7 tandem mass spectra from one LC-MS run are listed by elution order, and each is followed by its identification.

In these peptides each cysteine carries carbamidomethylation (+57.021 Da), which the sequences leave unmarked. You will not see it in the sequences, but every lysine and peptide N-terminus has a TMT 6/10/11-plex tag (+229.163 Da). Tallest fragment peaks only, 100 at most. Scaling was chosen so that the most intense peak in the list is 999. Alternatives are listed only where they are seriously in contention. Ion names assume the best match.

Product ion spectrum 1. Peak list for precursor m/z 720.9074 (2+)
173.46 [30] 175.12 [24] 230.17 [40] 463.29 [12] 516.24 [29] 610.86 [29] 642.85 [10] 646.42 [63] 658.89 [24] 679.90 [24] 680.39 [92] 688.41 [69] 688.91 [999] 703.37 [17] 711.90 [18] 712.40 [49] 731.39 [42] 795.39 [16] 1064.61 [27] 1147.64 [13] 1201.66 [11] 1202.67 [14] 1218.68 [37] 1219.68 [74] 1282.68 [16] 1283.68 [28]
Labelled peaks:
ion	m/z
y1 +R	175.12
y3 +NK	646.42
y7	1064.61
b5	795.39
b5-64	731.39
prec-64^2	688.91
prec-18^2	711.90
prec-17^2	712.40
cleaved tag	230.17
Candidate: M[Oxidation]GFVDNKR
Confidence in the match: probable, 90%
PTMs: oxidation on M1; Formula: C57[13C]8H107N15[15N]2O17S; Observed mass: 1439.800 Da

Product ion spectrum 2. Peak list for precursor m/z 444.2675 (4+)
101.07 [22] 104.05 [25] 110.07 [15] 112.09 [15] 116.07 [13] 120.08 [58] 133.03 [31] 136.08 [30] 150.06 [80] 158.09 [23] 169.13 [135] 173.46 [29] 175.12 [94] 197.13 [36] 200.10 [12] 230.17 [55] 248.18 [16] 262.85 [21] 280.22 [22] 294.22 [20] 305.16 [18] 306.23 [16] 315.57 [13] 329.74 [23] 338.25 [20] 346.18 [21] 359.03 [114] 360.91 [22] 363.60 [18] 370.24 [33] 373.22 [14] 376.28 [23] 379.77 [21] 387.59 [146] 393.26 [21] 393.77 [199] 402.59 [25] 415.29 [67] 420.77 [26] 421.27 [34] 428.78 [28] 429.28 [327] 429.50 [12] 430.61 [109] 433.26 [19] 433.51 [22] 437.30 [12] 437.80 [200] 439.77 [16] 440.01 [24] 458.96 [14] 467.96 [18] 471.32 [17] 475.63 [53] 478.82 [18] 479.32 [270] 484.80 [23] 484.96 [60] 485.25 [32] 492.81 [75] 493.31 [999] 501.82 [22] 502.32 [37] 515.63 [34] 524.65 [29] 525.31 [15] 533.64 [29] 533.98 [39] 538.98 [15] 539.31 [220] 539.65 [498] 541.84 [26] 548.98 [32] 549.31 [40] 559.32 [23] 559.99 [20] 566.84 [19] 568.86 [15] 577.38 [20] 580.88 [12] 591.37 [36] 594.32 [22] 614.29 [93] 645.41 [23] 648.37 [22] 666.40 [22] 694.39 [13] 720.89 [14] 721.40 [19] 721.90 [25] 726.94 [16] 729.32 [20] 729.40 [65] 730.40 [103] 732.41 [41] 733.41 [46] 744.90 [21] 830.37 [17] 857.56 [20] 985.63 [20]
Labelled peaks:
ion	m/z
y1 +R	175.12
y3 +YF	485.25
y4 +E	614.29
y5 +D	729.32
y6 +T	830.37
y7^2 +K	594.32
b1^2 +K	294.22
b2^3 +K	315.57
b4^2 +TD	580.88
b4^3	387.59
b5^2 +E	645.41
b5^3	430.61
b6^2 +Y	726.94
b6^3	484.96
y1-17	158.09
y2-17	305.16
prec-18^4	439.77
prec-17^4	440.01
immonium R-17	112.09
immonium F	120.08
immonium Y	136.08
cleaved tag	230.17
Candidate: KKTDEYFR
Confidence in the match: confident, 99%
PTMs: only the fixed ones; Formula: C73[13C]12H135N16[15N]3O21; Observed mass: 1773.041 Da

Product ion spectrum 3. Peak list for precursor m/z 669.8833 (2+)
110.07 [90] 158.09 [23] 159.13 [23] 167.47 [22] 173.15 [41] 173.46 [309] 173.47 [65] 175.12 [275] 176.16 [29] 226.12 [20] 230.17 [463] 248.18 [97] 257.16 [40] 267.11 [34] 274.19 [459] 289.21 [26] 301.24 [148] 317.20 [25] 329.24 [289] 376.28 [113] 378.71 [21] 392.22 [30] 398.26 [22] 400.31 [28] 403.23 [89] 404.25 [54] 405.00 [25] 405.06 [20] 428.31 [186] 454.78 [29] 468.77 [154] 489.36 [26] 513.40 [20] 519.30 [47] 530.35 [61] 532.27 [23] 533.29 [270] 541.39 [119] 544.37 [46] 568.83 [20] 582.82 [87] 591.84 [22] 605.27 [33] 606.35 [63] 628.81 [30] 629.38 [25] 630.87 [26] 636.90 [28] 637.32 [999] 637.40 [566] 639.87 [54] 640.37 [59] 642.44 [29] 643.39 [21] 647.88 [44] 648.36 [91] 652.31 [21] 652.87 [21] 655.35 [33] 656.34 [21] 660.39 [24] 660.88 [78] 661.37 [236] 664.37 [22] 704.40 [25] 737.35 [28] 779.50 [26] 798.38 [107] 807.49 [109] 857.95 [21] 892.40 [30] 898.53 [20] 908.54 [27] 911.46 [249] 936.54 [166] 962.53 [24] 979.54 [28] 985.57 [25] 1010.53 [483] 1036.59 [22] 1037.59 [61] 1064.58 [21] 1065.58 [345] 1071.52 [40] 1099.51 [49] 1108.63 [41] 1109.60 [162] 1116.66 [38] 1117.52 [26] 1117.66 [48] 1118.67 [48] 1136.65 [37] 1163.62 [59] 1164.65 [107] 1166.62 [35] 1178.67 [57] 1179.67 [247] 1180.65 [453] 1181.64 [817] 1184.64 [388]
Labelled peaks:
ion	m/z
y1 +R	175.12
y2 +V	274.19
y3 +E	403.23
y4 +E	532.27
y6 +EH	798.38
y7 +L	911.46
y8 +V	1010.53
b1 +V	329.24
b2 +V	428.31
b3 +L	541.39
b5 +EH	807.49
b5^2	404.25
b6 +E	936.54
b6^2	468.77
b7 +E	1065.58
b7^2	533.29
b8 +V	1164.65
b8^2	582.82
y1-17	158.09
y2-17	257.16
y5-17	652.31
a1	301.24
a2	400.31
a3	513.40
a5	779.50
a6	908.54
a7	1037.59
a8	1136.65
prec-18^2	660.88
prec-17^2	661.37
immonium H	110.07
cleaved tag	230.17
Candidate: VVLEHEEVR
Confidence in the match: confident, 99%
PTMs: only the fixed ones; Formula: C56[13C]4H100N15[15N]O18; Observed mass: 1337.752 Da

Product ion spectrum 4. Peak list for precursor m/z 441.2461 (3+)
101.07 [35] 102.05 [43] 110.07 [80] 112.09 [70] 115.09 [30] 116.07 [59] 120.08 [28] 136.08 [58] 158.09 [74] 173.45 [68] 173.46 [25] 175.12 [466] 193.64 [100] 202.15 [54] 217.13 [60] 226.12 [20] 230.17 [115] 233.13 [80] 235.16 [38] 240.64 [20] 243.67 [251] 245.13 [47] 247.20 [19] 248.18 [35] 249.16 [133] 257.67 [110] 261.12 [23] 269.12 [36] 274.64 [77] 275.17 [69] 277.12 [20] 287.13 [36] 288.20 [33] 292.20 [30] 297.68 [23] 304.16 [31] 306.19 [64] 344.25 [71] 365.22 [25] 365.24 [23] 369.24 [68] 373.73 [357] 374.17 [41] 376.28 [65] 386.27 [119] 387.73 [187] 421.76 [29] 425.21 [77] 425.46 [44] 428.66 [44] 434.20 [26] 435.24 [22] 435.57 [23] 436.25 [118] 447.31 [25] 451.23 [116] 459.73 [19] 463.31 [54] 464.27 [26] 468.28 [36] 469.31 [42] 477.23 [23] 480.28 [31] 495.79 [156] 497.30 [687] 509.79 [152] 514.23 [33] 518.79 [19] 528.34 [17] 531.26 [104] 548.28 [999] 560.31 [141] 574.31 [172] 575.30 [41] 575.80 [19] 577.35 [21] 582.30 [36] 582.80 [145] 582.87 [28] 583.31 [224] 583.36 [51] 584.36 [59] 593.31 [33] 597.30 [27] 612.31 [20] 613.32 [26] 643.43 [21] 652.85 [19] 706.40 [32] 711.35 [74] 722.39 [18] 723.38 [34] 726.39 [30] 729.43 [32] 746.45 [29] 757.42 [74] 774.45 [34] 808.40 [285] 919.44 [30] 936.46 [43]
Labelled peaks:
ion	m/z
y1 +R	175.12
y2 +E	304.16
y3 +F	451.23
y3^2	226.12
y4 +P	548.28
y4^2	274.64
y5 +Y	711.35
y6 +P	808.40
y7 +Q	936.46
b1 +R	386.27
b1^2	193.64
b2^2 +Q	257.67
b3^2 +P	306.19
b4 +Y	774.45
b4^2	387.73
b5^2 +P	436.25
b6^2 +F	509.79
b7^2 +E	574.31
y1-17	158.09
y2-17	287.13
y3-17	434.20
y4-17	531.26
y7-17	919.44
y7-18^2	459.73
b2-17	497.30
b2-17^2	249.16
b3-17^2	297.68
b4-17	757.42
a4	746.45
prec-18^3	435.24
prec-17^3	435.57
internal PF-28	217.13
internal PY-28	233.13
internal PF	245.13
internal PY	261.12
internal FE	277.12
internal PFE	374.17
immonium Q	101.07
immonium E	102.05
immonium R-17	112.09
immonium F	120.08
immonium Y	136.08
cleaved tag	230.17
Candidate: RQPYPFER
Confidence in the match: confident, 99%
PTMs: only the fixed ones; Formula: C58[13C]4H93N16[15N]O15; Observed mass: 1320.716 Da

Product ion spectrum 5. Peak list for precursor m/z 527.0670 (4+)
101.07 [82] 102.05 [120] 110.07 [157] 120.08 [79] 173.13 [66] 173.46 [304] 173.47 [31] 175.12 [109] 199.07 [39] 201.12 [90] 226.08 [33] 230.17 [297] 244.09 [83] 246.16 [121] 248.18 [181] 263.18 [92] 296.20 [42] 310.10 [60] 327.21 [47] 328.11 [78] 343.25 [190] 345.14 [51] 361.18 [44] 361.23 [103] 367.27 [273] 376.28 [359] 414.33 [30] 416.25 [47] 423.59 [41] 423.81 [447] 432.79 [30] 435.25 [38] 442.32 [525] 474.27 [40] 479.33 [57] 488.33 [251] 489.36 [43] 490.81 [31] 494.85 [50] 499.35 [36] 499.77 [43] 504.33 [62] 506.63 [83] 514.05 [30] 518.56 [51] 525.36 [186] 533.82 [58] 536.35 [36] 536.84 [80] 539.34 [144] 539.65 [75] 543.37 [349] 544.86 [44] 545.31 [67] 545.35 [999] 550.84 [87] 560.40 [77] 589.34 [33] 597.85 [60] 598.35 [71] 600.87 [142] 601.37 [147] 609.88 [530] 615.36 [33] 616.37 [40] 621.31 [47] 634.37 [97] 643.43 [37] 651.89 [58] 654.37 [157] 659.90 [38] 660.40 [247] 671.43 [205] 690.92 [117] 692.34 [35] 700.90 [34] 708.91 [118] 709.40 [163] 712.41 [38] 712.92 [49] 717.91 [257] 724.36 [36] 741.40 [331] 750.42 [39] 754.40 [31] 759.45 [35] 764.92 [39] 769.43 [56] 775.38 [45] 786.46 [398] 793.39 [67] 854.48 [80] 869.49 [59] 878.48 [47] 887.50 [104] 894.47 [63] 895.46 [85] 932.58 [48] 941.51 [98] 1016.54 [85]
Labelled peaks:
ion	m/z
y1 +K	376.28
y2^2 +K	367.27
y3^2 +L	423.81
y4^2 +E	488.33
y5^2 +N	545.35
y6^2 +E	609.88
y7^2 +T	660.40
y8^2 +D	717.91
b1 +L	343.25
b2 +V	442.32
b3 +T	543.37
b4 +Q	671.43
b5 +D	786.46
b6 +T	887.50
b7 +E	1016.54
y4-18^2	479.33
y5-18^2	536.35
y5-17^2	536.84
y6-18^2	600.87
y6-17^2	601.37
y7-17^2	651.89
y8-18^2	708.91
y8-17^2	709.40
b3-18	525.36
b5-17	769.43
b6-18	869.49
a2	414.33
a4	643.43
internal VT-28	173.13
internal VT	201.12
internal QD	244.09
internal TQD	345.14
immonium Q	101.07
immonium E	102.05
cleaved tag	230.17
Candidate: LVTQDTENELKK
Confidence in the match: confident, 99%
PTMs: only the fixed ones; Formula: C84[13C]12H164N19[15N]3O29; Observed mass: 2104.239 Da

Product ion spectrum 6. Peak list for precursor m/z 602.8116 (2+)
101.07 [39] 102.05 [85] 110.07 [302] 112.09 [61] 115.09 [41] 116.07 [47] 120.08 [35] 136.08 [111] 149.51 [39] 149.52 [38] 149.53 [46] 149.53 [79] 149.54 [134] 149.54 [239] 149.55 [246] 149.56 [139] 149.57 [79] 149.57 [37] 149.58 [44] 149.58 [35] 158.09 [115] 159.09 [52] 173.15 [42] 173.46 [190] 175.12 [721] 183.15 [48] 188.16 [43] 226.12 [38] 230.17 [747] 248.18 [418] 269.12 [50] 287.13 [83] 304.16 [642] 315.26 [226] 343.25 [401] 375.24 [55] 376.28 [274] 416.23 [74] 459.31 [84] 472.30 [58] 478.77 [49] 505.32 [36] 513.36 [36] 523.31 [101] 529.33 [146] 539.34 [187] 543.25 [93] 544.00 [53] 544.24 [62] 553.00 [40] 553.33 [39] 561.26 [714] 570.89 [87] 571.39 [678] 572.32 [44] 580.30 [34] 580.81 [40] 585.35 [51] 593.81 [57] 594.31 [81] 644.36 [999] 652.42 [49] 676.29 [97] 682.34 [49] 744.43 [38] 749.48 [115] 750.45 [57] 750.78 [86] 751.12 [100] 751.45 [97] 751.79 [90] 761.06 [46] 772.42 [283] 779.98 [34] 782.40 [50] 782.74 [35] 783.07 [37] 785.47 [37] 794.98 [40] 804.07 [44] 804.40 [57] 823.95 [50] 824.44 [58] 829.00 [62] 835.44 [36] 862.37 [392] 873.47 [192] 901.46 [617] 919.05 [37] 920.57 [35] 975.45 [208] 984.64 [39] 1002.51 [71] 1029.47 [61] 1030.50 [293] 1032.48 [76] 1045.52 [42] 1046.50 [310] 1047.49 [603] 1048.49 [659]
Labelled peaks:
ion	m/z
y1 +R	175.12
y2 +E	304.16
y4 +QE	561.26
y5 +D	676.29
y6 +W	862.37
b1 +L	343.25
b2 +W	529.33
b3 +D	644.36
b4 +Q	772.42
b5 +E	901.46
b6 +E	1030.50
y1-17	158.09
y2-17	287.13
y4-18	543.25
y4-17	544.24
a1	315.26
a4	744.43
a5	873.47
a6	1002.51
prec-18^2	593.81
immonium Q	101.07
immonium E	102.05
immonium R-17	112.09
immonium W	159.09
cleaved tag	230.17
prec-18^2 iso1	594.31
Candidate: LWDQEER
Confidence in the match: confident, 99%
PTMs: only the fixed ones; Formula: C50[13C]4H82N13[15N]O17; Observed mass: 1203.609 Da

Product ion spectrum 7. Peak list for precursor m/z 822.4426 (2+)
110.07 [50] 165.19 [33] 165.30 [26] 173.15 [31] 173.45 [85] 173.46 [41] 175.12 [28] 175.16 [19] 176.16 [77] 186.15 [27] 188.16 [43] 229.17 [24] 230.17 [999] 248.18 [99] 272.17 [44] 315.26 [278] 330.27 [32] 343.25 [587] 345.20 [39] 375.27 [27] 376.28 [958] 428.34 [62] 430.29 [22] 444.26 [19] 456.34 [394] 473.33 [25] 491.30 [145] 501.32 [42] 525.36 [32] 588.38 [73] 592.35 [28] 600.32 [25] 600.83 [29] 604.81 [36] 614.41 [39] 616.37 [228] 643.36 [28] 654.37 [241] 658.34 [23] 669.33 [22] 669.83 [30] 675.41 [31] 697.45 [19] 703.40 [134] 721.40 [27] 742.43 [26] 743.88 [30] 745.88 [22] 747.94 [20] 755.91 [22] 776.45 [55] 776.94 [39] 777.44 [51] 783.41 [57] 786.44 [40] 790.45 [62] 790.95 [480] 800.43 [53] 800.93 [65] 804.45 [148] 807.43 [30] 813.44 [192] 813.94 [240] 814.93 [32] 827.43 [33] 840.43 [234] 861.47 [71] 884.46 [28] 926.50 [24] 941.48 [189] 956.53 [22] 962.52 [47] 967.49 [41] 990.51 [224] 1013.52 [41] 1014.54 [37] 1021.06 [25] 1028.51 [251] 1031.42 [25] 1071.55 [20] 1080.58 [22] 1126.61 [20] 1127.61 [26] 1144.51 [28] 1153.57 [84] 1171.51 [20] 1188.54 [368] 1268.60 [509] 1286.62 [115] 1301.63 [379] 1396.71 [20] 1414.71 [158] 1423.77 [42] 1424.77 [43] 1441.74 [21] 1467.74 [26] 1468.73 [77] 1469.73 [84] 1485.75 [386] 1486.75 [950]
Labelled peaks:
ion	m/z
y1 +K	376.28
y2 +D	491.30
y3 +Y	654.37
y4 +E	783.41
y5 +G	840.43
y6 +T	941.48
y7 +S	1028.51
y8 +C	1188.54
y9 +L	1301.63
b1 +L	343.25
b2 +L	456.34
b3 +C	616.37
b4 +S	703.40
b5 +T	804.45
b6 +G	861.47
b7 +E	990.51
b8 +Y	1153.57
b9 +D	1268.60
y8-17	1171.51
b5-18	786.44
a1	315.26
a2	428.34
a3	588.38
a4	675.41
a5	776.45
a7	962.52
prec-18^2	813.44
cleaved tag	230.17
prec-18^2 iso1	813.94
Candidate: LLCSTGEYDK
Confidence in the match: confident, 99%
PTMs: only the fixed ones; Formula: C66[13C]8H120N14[15N]2O23S; Observed mass: 1642.871 Da

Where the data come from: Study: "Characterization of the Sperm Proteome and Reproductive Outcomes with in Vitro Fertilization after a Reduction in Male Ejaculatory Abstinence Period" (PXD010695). Organism: Homo sapiens. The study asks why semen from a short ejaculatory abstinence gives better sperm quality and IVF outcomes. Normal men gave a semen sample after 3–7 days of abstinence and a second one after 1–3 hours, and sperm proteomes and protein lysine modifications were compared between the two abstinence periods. Sample conditions: material: sperm from semen; clinical group: normal. The protease here was trypsin. The spectra come from Orbitrap Fusion, and fragmentation was by HCD.